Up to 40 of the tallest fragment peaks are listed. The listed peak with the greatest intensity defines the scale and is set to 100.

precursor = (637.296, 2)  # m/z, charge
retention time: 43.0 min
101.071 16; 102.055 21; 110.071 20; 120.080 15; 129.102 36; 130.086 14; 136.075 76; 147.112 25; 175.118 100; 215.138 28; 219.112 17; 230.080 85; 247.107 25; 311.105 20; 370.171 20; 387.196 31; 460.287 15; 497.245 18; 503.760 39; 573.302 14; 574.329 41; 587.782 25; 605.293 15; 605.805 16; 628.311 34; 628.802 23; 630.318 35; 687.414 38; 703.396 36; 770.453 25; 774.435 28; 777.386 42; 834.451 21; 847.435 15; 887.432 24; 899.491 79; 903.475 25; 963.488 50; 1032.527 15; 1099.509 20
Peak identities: y(1) +R (175.118); y(4) +ATL (460.287); y(5) +N (574.329); y(6) +I (687.414); y(7) +M[Oxidation] (834.451); y(8) +E (963.488); b(2) +YM[Oxidation] (311.105); y(7)-64 (770.453); y(8)-64 (899.491); b(2)-64 (247.107); imm. E (102.055); imm. Y (136.075)
What it could be:
1) YM[Oxidation]EM[Oxidation]INATLR [confident, 99%]
PTMs: oxidation on M2 and oxidation on M4; Elemental formula: C53H88N14O18S2; Theoretical neutral mass: 1272.5842 Da; Bonds covered: 6 of 9; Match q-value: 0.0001; Protein's organism: Vibrio cholerae; Precursor neutral mass: 1272.577 Da; Stretches of unproven order: Y1-M2, A7-L9

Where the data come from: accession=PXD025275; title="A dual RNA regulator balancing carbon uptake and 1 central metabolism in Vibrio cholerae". The biological material was derived from Vibrio cholerae O1 biovar El Tor str. N16961. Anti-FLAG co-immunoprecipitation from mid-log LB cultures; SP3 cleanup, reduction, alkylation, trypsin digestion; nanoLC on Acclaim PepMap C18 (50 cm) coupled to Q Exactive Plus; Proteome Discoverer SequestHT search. The sample: material: cell lysate immunoprecipitate; genotype: wild type with SPA-tagged vcdP over-expression plasmid; treatment: anti-FLAG pull-down; medium: LB; time: mid-log phase. Digestion of the proteins employed trypsin. The spectra come from Q Exactive Plus, and fragmentation was by HCD.